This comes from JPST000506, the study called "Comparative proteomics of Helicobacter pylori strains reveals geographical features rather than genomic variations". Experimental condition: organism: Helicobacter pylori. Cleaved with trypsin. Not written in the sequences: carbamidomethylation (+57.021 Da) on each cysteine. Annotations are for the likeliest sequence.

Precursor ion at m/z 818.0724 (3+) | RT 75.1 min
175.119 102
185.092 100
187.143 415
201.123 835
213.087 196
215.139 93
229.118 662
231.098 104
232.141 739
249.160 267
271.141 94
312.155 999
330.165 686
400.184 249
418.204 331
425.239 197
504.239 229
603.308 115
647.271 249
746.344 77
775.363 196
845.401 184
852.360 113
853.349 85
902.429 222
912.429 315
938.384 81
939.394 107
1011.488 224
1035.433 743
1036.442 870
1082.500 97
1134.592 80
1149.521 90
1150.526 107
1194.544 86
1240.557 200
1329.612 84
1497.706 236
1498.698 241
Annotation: 312.155 [b3-18], 201.123 [a2], 232.141 [y2], 330.165 [b3], 229.118 [b2], 187.143 [LT-28 internal], 418.204 [y4], 912.429 [y8], 400.184 [NGVE internal], 647.271 [y6], 1498.698 [y14 iso1], 1497.706 [y14], 1011.488 [y9], 1240.557 [y11], 425.239 [b4-18], 775.363 [y7], 175.119 [y1], 271.141 [NGV internal], 215.139 [LT internal]
Assignment: DLTINGVEIGTVNDVHKNDADGR, very high, 99%
Mods: none
Mass error: -1.5 ppm
Cleavages seen: 11 of 22
Observed mass: 2451.195 Da
Residues whose order the peaks leave open: D1-L2, I4-I9, G10-V12, N13-D14, N18-D19, A20-D21